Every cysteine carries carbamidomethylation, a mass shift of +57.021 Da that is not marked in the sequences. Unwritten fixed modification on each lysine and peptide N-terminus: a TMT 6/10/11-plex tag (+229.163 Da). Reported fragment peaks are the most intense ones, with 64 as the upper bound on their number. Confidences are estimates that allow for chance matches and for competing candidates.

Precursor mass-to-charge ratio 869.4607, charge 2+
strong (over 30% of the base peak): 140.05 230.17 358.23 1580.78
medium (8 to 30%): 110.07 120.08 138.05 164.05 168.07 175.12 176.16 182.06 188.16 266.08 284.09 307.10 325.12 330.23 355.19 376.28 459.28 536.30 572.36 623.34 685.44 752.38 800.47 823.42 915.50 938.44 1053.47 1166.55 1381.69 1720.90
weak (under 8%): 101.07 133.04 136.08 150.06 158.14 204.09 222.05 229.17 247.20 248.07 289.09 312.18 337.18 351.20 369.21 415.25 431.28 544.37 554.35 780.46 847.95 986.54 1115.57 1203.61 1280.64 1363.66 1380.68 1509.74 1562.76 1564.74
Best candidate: QTLLDDAESCK
Probability: 99%
Share of listed intensity explained: 46%
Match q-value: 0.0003
Source protein: AAA+ ATPase domain-containing protein (NEMVEDRAFT_v1g135061, A7SWB3)
Precursor neutral mass: 1736.907 Da
Residues the ladder does not order: none
Identified fragments: 376.28: y1, 536.30: y2, 623.34: y3, 752.38: y4, 823.42: y5, 938.44: y6, 1053.47: y7, 1166.55: y8, 1380.68: y10, 358.23: b1, 459.28: b2, 572.36: b3, 685.44: b4, 800.47: b5, 915.50: b6, 986.54: b7, 1115.57: b8, 1363.66: y10-NH3, 554.35: b3-H2O, 330.23: a1, 431.28: a2, 544.37: a3, 101.07: imm Q, 133.04: imm C(cam), 230.17: intact tag

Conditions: The sample analysed here came from Nematostella vectensis. Recorded for this sample: material: decellularized mesoglea (extracellular matrix). Peptides were generated by digestion with trypsin. MS used: Q Exactive.